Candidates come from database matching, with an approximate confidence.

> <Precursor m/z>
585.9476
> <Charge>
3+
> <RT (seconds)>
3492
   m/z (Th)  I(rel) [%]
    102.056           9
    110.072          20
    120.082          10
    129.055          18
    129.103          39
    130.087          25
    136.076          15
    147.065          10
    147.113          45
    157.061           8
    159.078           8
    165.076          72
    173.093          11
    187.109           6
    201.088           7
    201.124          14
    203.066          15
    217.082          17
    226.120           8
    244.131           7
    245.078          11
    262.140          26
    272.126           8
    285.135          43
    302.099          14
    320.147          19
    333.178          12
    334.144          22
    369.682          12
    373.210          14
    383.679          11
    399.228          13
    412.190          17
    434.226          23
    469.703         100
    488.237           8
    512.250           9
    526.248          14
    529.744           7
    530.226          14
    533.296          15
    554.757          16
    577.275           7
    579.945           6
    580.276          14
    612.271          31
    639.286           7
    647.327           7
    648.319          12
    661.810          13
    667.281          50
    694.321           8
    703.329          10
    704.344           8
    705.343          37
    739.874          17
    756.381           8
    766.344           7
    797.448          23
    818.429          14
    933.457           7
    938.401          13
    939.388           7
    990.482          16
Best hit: DEERHVGDLGN[Deamidated]VTADK (99%)
Mass error: +7.9 ppm | Explained intensity: 63% | Bonds covered: 13 of 15 | Protein: Superoxide dismutase [Cu-Zn] (SOD1, P00441)
Fragment matches:
* 102.056 = immonium E
* 110.072 = immonium H
* 129.103 = y1-H2O
* 130.087 = y1-NH3
* 147.113 = y1
* 173.093 = int(TA)
* 201.124 = int(VT)
* 217.082 = a2
* 244.131 = y2-H2O
* 245.078 = b2
* 262.140 = y2
* 272.126 = int(VGD)
* 333.178 = y3
* 334.144 = b5++
* 383.679 = b6++
* 412.190 = b7++
* 434.226 = y4
* 469.703 = b8++
* 526.248 = b9++
* 530.226 = b4
* 533.296 = y5
* 554.757 = b10++
* 579.945 = parent-H2O+++
* 612.271 = b11++
* 639.286 = a5
* 648.319 = y6
* 661.810 = b12++
* 667.281 = b5
* 703.329 = b13-H2O++
* 705.343 = y7
* 756.381 = y14++
* 766.344 = b6
* 818.429 = y8
* 933.457 = y9
* 938.401 = b8
* 990.482 = y10

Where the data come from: Species: Homo sapiens. The sample: method: Q Exactive, LC-MS/MS. The protease here was trypsin. Precursor fragmentation: HCD.